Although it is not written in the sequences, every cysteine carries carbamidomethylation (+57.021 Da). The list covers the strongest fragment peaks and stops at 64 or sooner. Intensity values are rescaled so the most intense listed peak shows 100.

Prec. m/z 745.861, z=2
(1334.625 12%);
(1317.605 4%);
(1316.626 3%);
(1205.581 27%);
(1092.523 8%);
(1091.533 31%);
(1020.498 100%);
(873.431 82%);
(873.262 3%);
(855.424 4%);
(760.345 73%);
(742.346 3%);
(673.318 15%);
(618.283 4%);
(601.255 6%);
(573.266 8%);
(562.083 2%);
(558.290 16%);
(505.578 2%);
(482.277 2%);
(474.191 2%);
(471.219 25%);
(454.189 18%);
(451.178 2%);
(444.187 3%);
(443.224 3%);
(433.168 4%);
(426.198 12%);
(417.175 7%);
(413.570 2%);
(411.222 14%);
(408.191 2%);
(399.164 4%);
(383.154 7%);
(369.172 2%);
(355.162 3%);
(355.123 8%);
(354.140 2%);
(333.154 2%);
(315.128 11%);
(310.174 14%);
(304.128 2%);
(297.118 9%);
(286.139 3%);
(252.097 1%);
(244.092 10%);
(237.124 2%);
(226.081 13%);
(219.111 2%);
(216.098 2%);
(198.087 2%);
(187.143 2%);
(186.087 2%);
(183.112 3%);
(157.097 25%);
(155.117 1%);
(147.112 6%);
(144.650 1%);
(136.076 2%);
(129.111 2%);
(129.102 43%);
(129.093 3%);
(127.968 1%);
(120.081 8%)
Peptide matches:
- GVENAFLSDFTYK | very high
Chemical formula: C69H99N15O22; Organism: Homo sapiens; Observed mass: 1489.707 Da; Residues whose order the peaks leave open: G1-V2
Peaks accounted for: 120.081 = immonium F, 129.102 = a2, 136.076 = immonium Y, 147.112 = y1, 157.097 = b2, 186.087 = internal NA, 216.098 = internal EN-CO, 219.111 = internal AF, 226.081 = internal EN-H2O, 244.092 = internal EN, 286.139 = b3, 297.118 = internal ENA-H2O, 310.174 = y2, 315.128 = internal ENA, 333.154 = internal NAF, 383.154 = b4-NH3, 411.222 = y3, 443.224 = a5, 451.178 = internal SDFT, 454.189 = b5-NH3, 471.219 = b5, 558.290 = y4, 601.255 = b6-NH3, 618.283 = b6, 673.318 = y5, 742.346 = y6-H2O, 760.345 = y6, 855.424 = y7-H2O, 873.431 = y7, 1020.498 = y8, 1091.533 = y9, 1205.581 = y10, 1316.626 = y11-H2O, 1317.605 = y11-NH3, 1334.625 = y11

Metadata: The sample was prepared from Homo sapiens. Tandem mass spectra were obtained by HCD.